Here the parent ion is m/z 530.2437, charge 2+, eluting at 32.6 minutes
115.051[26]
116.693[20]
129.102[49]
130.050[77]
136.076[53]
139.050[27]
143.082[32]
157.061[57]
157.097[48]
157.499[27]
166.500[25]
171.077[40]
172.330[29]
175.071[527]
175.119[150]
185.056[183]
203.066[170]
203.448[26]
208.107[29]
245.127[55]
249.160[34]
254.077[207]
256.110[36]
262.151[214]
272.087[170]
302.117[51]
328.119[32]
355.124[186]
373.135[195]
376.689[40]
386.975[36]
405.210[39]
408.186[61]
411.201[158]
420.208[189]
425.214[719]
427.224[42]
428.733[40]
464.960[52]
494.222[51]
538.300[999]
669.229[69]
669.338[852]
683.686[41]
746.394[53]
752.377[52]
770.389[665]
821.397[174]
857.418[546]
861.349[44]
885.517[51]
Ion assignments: y1 +R at 175.12; y2 +S at 262.15; y3 +Y at 425.21; y4 +L at 538.30; y5 +M at 669.34; y6 +T at 770.39; y7 +S at 857.42; b2 +N[Deamidated]S at 203.07; y2-17 at 245.13; y3-17 at 408.19; y6-18 at 752.38; y6-18^2 at 376.69; y7-18^2 at 420.21; b2-18 at 185.06; b3-18 at 272.09; b4-18 at 373.14; a2 at 175.07; imm(Y) at 136.08
ID: N[Deamidated]SSTMLYSR [99%]
Chemical formula: C43H70N12O17S
Monoisotopic mass: 1058.4703 Da
Intensity explained: 75%
Protein match: Rho guanine nucleotide exchange factor 26 (ARHGEF26, Q96DR7)
Taxon: Homo sapiens
Order taken from the database: N1-S2

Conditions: This sample is of Homo sapiens origin. The peptides come from proteins digested with trypsin. These are HCD spectra.